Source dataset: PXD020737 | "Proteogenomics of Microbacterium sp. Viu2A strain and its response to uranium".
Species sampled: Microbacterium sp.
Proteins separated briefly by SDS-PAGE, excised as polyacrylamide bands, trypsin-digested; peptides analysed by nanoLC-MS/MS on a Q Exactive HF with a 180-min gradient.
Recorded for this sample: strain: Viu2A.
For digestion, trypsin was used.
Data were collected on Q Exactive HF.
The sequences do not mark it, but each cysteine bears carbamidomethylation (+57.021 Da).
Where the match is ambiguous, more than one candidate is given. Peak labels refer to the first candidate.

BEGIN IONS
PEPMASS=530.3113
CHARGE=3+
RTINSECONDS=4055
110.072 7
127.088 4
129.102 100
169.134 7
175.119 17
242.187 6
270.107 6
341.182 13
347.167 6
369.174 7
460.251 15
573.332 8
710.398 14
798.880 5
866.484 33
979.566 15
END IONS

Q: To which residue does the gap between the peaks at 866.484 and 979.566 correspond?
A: Between the peaks lies a gap of 113.082, matching leucine or isoleucine (L/I), for which the residue mass is 113.084.

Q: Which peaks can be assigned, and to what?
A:
110.072,Imm-H
175.119,y1+
242.187,b2+
270.107,internal DGP
347.167,y3+
369.174,internal DGPV
460.251,y4+
573.332,y5+
710.398,y6+
866.484,y8+
979.566,y9+

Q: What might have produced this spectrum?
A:
* LKDGPVIGVHLLGDR [high, 99%]